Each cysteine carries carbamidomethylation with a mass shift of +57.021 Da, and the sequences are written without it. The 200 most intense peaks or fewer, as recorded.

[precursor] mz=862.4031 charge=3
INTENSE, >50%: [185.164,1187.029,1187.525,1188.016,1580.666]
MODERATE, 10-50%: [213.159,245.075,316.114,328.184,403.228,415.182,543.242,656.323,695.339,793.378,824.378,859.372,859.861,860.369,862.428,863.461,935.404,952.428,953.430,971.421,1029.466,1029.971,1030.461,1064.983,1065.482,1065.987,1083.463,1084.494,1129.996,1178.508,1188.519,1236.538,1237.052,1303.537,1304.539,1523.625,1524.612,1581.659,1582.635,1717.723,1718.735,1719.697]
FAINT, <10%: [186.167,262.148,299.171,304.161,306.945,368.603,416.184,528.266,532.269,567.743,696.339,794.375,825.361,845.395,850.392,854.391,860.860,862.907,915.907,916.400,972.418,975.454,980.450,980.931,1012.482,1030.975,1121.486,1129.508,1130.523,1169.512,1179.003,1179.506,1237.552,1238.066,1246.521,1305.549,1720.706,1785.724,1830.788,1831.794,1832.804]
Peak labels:
304.16 y2 +ER
403.23 y3 +V
532.27 y4 +E
695.34 y5 +Y
824.38 y6 +E
952.43 y7 +Q
1083.46 y8 +M
1246.52 y9 +Y
1303.54 y10 +G
1523.63 y12 +GY
1580.67 y13 +G
1717.72 y14 +H
859.37 y14²⁺
1830.79 y15 +I
915.91 y15²⁺
1029.47 y17²⁺ +VQ
1064.98 y18²⁺ +A
1129.51 y19²⁺ +E
1187.03 y20²⁺ +D
1236.54 y21²⁺ +V
213.16 b2 +IV
328.18 b3 +D
528.27 b5 +EA
935.40 y7-NH3
971.42 y16-NH3²⁺
1178.51 y20-NH3²⁺
185.16 a2
245.08 internal-DE
299.17 internal-AVQ
316.11 internal-DEA
415.18 internal-VDEA
186.17 a2 13C
416.18 internal-VDEA 13C
696.34 y5 13C
953.43 y7 13C
1029.97 y17²⁺ 13C
1065.48 y18²⁺ 13C
1065.99 y18²⁺ 13C2
1179.00 y20-NH3²⁺ 13C
1179.51 y20-NH3²⁺ 13C2
1187.53 y20²⁺ 13C
1188.02 y20²⁺ 13C2
1188.52 y20²⁺ 13C3
1304.54 y10 13C
1305.55 y10 13C2
1581.66 y13 13C
1718.74 y14 13C
1831.79 y15 13C
1832.80 y15 13C2
Match: IVDEAVQIHGGYGYMQEYEVER [secure, 99%]
Precursor mass error: -1.1 ppm; Share of listed intensity explained: 72%; Bond coverage: 18 of 21; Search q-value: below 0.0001; Precursor neutral mass: 2584.187 Da; Order taken from the database: V6-Q7, G11-Y12, E21-R22

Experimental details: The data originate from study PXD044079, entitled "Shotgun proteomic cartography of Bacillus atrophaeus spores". Material from Bacillus atrophaeus ATCC 9372 was analysed. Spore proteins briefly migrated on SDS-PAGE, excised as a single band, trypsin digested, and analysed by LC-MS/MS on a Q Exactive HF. Sample details: strain: ATCC 9372; material: spores; extract: SDS-PAGE single band, trypsin digest. Proteolysis: trypsin. The measurements were made on Q Exactive HF.